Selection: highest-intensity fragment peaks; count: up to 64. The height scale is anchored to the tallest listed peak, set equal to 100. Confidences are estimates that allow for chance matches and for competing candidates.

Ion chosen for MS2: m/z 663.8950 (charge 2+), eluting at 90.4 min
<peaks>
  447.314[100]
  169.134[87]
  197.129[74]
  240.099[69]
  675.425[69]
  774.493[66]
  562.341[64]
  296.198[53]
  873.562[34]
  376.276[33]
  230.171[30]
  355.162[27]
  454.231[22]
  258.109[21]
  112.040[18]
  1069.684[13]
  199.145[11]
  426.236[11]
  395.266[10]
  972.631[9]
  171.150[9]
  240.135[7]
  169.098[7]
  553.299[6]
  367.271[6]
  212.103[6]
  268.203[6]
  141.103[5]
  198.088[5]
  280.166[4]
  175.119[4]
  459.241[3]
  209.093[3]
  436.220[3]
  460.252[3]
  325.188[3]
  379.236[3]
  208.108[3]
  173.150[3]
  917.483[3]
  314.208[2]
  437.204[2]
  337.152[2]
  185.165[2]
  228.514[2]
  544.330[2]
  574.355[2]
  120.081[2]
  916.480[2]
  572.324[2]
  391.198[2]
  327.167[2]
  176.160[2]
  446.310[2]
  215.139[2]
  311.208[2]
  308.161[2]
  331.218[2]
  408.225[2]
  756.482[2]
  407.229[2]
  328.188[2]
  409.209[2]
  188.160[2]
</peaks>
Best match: (+42.01)-SQPVVVIDAK(+229.16)
Conf.: 0.99
Chemical formula: C57[13C]4H104N13[15N]O18; Monoisotopic mass: 1325.7758 Da; Mass error: -0.2 ppm; Explained intensity: 88%; Protein: Large ribosomal subunit protein uL13B (RPL16B, P26785); Protein positions: 2-11; Residues whose order the peaks leave open: S1-Q2
Interpreted peaks:
y2: 447.314
internal-PV-CO: 169.134
internal-PV: 197.129
b2-H2O: 240.099
y4: 675.425
y5: 774.493
y3: 562.341
internal-PVV: 296.198
y6: 873.562
y1: 376.276
tag ion: 230.171
b3: 355.162
b4: 454.231
b2: 258.109
y8: 1069.684
internal-VV: 199.145
a4: 426.236
internal-PVVV: 395.266
y7: 972.631
internal-VV-CO: 171.150
b5: 553.299
b4-H2O: 436.220
internal-QPV: 325.188
y5-NH3²⁺: 379.236
b4-NH3: 437.204
b3-H2O: 337.152
y3-H2O: 544.330
a3: 327.167
y5-H2O: 756.482
internal-VID: 328.188

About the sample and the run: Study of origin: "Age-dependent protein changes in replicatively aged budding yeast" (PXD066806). Sample organism: Saccharomyces cerevisiae. The study asks which nuclear proteins change in abundance in the earliest stages of replicative aging in budding yeast. Nuclei from young daughter cells (about 0-2 generations) and moderately aged mother cells (about 6-7 generations) from mini-chemostat aging devices were compared by TMT proteomics, with 5 biological replicates per group multiplexed together. Conditions of this sample: strain: BY4743 (diploid); material: isolated nuclei. Digestion of the proteins employed trypsin. The instrument in this experiment was Q Exactive.